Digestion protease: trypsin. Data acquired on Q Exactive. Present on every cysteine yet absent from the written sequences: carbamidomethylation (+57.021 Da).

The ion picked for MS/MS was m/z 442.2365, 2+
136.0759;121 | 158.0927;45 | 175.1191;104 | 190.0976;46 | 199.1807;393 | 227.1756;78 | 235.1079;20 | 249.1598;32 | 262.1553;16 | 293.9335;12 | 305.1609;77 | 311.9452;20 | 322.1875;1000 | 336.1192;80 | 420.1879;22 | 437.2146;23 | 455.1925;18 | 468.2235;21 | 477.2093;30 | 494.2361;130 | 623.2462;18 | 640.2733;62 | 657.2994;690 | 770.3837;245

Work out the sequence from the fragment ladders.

The precursor ion at m/z 442.2365 carries charge 2+, so its neutral mass is 882.458 Da.

y series read C-terminus first; origin at water plus a proton (19.018):
y1 175.1191: +156.1013 = R
y2 322.1875: +147.0684 = F
y3 437.2146: +115.0271 = D
y4 494.2361: +57.0215 = G
y5 657.2994: +163.0633 = Y
y6 770.3837: +113.0843 = L/I
Step from the last y ion to MH+: 113.08 = L/I

Sequence matched: ILYGDFR (theoretical mass 882.460 Da). The masses do not tell L from I, so that choice is not read from the ladders.

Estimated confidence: high
What each peak is: 175.12 [y1], 322.19 [y2], 437.21 [y3], 494.24 [y4], 657.30 [y5], 770.38 [y6], 227.18 [b2], 158.09 [y1-NH3], 305.16 [y2-NH3], 420.19 [y3-NH3], 477.21 [y4-NH3], 640.27 [y5-NH3], 199.18 [a2], 336.12 [int(YGD)], 136.08 [imm Y]